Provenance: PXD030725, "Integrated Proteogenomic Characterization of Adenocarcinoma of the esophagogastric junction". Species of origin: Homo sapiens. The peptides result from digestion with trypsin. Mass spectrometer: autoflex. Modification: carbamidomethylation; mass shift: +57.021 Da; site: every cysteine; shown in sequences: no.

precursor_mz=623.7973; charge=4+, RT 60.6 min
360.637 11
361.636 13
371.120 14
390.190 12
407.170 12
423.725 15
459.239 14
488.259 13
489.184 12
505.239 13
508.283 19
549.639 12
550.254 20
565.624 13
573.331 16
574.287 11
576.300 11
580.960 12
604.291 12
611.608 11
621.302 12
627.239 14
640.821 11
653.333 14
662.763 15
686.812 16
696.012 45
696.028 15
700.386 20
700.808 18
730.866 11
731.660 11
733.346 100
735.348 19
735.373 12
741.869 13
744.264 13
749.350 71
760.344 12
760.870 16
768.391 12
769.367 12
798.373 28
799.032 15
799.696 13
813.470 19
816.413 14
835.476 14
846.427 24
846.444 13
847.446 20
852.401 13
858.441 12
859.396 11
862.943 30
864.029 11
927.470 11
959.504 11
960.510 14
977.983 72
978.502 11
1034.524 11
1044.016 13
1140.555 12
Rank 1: VFCMTEEELKEHLLGDSAIDR
Conf.: good, 90%
Monoisotopic mass: 2491.1723 Da | Precursor error: -4.9 ppm | Share of listed intensity explained: 40% | Bonds covered: 9 of 20 | Source protein: Actin-histidine N-methyltransferase (SETD3, Q86TU7) | Protein positions: 387-407 | Order not fixed by the main ion series: E7-H12, G15-R21
Peaks accounted for: y7 733.346, y17++ 977.983, y19+++ 749.350, y18+++ 696.012, y15++ 862.943, y20+++ 798.373, y8 846.427, int. LKEH 508.283, y8++ 423.725, b3 407.170, int. TEEE 489.184, y16++ 927.470, y9 959.504, y18-H2O++ 1034.524